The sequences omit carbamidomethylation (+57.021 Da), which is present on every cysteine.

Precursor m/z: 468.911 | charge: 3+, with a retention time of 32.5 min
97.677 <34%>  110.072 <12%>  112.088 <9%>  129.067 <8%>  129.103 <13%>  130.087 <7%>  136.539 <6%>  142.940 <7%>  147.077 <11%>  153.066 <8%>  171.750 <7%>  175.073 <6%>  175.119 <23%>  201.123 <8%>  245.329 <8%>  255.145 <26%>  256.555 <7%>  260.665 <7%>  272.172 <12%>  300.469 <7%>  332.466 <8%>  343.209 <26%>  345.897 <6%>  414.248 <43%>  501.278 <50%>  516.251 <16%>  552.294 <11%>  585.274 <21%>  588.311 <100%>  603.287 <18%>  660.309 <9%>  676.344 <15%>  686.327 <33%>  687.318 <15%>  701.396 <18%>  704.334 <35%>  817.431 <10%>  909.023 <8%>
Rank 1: RGAGSSSTLSSAAPR (99%)
Formula: C55H97N21O22
Backbone bonds with an ion: 9 of 14
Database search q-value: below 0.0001
From protein: Treble clef zinc finger domain-containing protein (LtaPh_0611300, A0A640KE11)
Location: 310-324
Neutral mass: 1403.711 Da
Stretches of unproven order: R1-S6
Annotation: 112.088 = imm(R-NH3); 129.067 = internal GA; 147.077 = internal SS-CO; 175.073 = internal SS; 175.119 = y1; 201.123 = internal LS; 255.145 = y2-NH3; 272.172 = y2; 343.209 = y3; 414.248 = y4; 501.278 = y5; 516.251 = b6; 585.274 = b7-H2O; 588.311 = y6; 603.287 = b7; 676.344 = a8; 686.327 = b8-H2O; 701.396 = y7; 704.334 = b8

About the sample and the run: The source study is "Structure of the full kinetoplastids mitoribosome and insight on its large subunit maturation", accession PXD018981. Species in the dataset: Leishmania tarentolae and Trypanosoma cruzi cruzi. The digest was prepared with trypsin. The fragmentation method was HCD, and the measurements were made on Q Exactive.